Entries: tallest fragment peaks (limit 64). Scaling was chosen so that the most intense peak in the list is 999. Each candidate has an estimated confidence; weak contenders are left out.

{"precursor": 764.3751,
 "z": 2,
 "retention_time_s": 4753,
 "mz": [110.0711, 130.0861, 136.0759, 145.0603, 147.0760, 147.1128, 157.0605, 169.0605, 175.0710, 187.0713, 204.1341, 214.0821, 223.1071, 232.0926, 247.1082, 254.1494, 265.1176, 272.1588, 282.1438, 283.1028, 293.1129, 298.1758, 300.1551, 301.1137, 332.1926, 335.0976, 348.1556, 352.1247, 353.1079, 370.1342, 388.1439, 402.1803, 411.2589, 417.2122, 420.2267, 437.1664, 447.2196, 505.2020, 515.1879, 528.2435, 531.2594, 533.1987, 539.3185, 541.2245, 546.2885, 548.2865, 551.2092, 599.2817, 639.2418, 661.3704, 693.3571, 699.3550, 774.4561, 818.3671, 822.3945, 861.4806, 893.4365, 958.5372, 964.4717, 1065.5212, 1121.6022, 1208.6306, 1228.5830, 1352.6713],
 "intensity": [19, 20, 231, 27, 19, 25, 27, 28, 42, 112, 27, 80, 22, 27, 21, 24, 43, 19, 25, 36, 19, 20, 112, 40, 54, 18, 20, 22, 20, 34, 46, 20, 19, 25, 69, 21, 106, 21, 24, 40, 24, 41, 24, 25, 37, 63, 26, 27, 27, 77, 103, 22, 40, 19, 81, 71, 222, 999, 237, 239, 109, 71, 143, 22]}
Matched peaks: 1065.5212 is y10; 964.4717 is y9; 136.0759 is Y immonium; 893.4365 is y8; 1228.5830 is y11; 300.1551 is b3; 187.0713 is b2; 447.2196 is y4; 693.3571 is y6; 822.3945 is y7; 332.1926 is y3; 265.1176 is internal-YT; 301.1137 is internal-DNA; 546.2885 is y5; 169.0605 is b2-H2O; 147.1128 is y1; 282.1438 is b3-H2O; 247.1082 is internal-YT-H2O; 130.0861 is y1-NH3; 348.1556 is internal-AEF; 272.1588 is a3
Peptide candidates:
- EGLYTAAEFVDNAK (prob. 90%)
Modifications: none
Chemical formula: C68H102N16O24
Precursor error: +6.8 ppm
Matched intensity: 44%
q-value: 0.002
Organism: Apis mellifera
Neutral mass: 1526.736 Da

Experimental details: The sample comes from Apis mellifera. Digest: trypsin. Instrument for these spectra: Q Exactive HF-X.